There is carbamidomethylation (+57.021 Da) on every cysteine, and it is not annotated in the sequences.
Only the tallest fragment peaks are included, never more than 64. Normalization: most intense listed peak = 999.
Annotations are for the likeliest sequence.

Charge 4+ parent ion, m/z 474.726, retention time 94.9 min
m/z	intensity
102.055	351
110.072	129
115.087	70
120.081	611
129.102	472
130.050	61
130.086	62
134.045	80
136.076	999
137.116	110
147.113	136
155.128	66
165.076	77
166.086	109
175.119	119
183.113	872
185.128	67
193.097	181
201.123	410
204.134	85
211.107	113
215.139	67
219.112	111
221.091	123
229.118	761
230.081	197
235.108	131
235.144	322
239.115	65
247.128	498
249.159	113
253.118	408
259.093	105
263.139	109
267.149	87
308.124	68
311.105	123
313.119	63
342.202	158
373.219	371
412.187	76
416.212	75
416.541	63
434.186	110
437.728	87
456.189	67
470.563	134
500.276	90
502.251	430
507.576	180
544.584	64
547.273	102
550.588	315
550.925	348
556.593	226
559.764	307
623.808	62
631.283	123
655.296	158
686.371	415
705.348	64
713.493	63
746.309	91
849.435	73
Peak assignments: 175.119 y1, 373.219 y3, 502.251 y8++, 559.764 y9++, 623.808 y10++, 416.212 y10+++, 705.348 y11++, 470.563 y11+++, 556.593 y13+++, 229.118 b2, 211.107 b2-H2O, 102.055 a1, 201.123 a2, 120.081 F immonium, 136.076 Y immonium
Match: EVEEYKN(+0.98)FRPDDPTR
ID confidence: near certain
PTMs: deamidation on N7 | Molecular formula: C82H122N22O30 | Calculated monoisotopic mass: 1894.8697 Da | Intensity explained: 39% | Bond coverage: 7 of 14 | Protein match: Dynamin-2 (DNM2, P50570) | Location: 310-324 | Species: Homo sapiens | Measured neutral mass: 1894.875 Da | Order not shown by the fragments: E1-V2, F8-D12, P13-T14

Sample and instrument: This sample is of Homo sapiens origin. Sample conditions: material: prostate tissue (FFPE); method: Super-SILAC spike-in, Q Exactive; extract: whole cell protein extract, FASP, SAX fractionated. Digestion: trypsin. How were the ions fragmented? By HCD.